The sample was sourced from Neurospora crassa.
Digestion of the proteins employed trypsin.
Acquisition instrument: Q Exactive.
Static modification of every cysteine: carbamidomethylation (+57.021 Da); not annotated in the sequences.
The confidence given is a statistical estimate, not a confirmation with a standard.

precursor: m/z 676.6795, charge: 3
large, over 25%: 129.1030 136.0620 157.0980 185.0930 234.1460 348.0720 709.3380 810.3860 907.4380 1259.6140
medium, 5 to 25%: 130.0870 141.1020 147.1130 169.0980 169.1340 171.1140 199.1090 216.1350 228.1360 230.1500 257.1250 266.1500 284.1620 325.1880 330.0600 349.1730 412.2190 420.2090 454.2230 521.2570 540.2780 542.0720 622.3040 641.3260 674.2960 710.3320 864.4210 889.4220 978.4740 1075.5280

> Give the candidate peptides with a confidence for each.
SPVQQTKPSPAPTSTTADSK
Confidence in the match: 0.99

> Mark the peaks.
907.4380 → y9
129.1030 → y1-H2O
157.0980 → a2
185.0930 → b2
234.1460 → y2
1259.6140 → y13
709.3380 → y7
810.3860 → y8
454.2230 → y9^2+
284.1620 → b3
1075.5280 → y11
412.2190 → b4
266.1500 → b3-H2O
147.1130 → y1
199.1090 → int. PT
169.0980 → int. PA
230.1500 → int. TK
622.3040 → y6
171.1140 → int. PT-CO
141.1020 → int. PA-CO
257.1250 → int. QQ
521.2570 → y5
228.1360 → int. VQ
540.2780 → b5
978.4740 → y10
349.1730 → y3
889.4220 → y9-H2O
216.1350 → y2-H2O
325.1880 → int. PVQ
864.4210 → y17-NH3^2+
130.0870 → y1-NH3
420.2090 → y4
641.3260 → b6

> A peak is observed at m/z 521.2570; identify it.
At m/z 521.2570 the ion is y5, which denotes the last 5 residues (TADSK), charge 1+.